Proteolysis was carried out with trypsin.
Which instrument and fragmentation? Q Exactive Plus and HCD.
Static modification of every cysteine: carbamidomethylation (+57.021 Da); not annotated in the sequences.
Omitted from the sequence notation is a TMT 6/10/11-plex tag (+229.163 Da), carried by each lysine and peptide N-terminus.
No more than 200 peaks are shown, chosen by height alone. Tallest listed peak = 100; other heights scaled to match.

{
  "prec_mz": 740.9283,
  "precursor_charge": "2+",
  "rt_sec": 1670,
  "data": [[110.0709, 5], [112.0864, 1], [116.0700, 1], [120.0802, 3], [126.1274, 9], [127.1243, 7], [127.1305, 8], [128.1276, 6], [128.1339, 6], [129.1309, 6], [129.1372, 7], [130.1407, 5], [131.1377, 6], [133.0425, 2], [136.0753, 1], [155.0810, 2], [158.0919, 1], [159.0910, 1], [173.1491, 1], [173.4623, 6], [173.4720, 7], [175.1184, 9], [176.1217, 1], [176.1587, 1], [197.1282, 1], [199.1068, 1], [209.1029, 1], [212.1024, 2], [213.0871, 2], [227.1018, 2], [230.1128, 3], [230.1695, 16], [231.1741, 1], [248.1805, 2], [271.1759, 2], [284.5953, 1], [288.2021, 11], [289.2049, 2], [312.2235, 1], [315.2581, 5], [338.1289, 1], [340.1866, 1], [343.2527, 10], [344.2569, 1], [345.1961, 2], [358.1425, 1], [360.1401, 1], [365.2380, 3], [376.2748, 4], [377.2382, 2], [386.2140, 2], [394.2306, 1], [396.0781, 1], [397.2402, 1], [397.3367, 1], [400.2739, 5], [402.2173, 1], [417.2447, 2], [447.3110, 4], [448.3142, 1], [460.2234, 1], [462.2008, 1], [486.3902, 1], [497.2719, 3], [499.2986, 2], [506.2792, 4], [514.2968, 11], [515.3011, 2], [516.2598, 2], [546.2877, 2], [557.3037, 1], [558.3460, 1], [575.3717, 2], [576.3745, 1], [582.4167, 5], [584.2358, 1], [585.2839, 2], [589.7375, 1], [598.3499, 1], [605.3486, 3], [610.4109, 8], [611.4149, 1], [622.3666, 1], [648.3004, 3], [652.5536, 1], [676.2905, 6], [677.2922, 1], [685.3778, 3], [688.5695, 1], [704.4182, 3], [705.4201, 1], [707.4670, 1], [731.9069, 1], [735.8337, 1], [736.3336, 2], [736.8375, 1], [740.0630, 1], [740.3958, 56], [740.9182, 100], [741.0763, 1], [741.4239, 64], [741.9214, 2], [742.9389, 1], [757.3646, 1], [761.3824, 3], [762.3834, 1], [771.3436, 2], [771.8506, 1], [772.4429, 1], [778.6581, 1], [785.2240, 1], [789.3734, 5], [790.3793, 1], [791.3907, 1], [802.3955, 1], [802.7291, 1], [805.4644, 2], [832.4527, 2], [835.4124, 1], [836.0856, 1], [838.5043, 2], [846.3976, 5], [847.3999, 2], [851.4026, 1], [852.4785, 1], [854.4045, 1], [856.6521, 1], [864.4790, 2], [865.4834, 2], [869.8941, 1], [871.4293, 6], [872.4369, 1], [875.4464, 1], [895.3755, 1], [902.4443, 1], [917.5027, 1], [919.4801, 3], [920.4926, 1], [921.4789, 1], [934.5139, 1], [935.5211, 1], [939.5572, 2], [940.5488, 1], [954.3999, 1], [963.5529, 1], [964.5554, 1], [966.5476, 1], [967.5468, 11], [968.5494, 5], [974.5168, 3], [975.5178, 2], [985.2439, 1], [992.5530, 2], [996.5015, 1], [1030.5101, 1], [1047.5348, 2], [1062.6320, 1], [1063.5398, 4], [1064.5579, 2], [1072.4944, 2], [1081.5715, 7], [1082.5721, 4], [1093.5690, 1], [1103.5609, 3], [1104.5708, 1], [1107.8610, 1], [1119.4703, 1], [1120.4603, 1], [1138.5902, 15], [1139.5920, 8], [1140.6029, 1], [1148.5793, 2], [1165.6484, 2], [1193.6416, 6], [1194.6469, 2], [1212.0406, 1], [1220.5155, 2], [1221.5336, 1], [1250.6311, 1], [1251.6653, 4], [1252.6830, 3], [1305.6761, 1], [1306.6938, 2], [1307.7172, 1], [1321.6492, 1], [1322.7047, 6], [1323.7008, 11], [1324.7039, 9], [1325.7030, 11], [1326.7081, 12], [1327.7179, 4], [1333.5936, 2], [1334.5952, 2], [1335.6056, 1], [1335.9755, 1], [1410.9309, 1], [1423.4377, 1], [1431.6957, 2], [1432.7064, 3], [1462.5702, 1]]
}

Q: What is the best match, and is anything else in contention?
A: LGPLPMEPELR [highly likely]

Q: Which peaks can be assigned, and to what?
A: {"175.1184": "y1", "288.2021": "y2", "417.2447": "y3", "514.2968": "y4", "871.4293": "y7", "1081.5715": "y9", "1138.5902": "y10", "343.2527": "b1", "400.2739": "b2", "610.4109": "b4", "707.4670": "b5", "838.5043": "b6", "967.5468": "b7", "1193.6416": "b9", "158.0919": "y1-NH3", "271.1759": "y2-NH3", "497.2719": "y4-NH3", "854.4045": "y7-NH3", "315.2581": "a1", "582.4167": "a4", "939.5572": "a7", "1165.6484": "a9", "740.9182": "precursor++", "340.1866": "internal PEL", "358.1425": "internal PME", "584.2358": "internal PMEPE", "112.0864": "imm(R-NH3)", "230.1695": "tag ion", "126.1274": "reporter", "127.1243": "reporter", "127.1305": "reporter", "128.1276": "reporter", "128.1339": "reporter", "129.1309": "reporter", "129.1372": "reporter", "130.1407": "reporter", "131.1377": "reporter", "176.1217": "y1 isotope", "231.1741": "tag ion isotope", "289.2049": "y2 isotope", "344.2569": "b1 isotope", "515.3011": "y4 isotope", "611.4149": "b4 isotope", "741.4239": "precursor++ isotope", "741.9214": "precursor++ 2nd isotope", "872.4369": "y7 isotope", "968.5494": "b7 isotope", "1082.5721": "y9 isotope", "1139.5920": "y10 isotope", "1140.6029": "y10 2nd isotope", "1194.6469": "b9 isotope"}

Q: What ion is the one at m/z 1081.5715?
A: The ion observed at m/z 1081.5715 is y9. It represents the last 9 residues (PLPMEPELR), charge 1+.

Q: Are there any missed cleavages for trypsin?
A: No.

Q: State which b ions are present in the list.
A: b1, b2, b4, b5, b6, b7 and b9.

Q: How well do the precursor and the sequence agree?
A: Theoretical m/z 740.9234; mass error +6.6 ppm.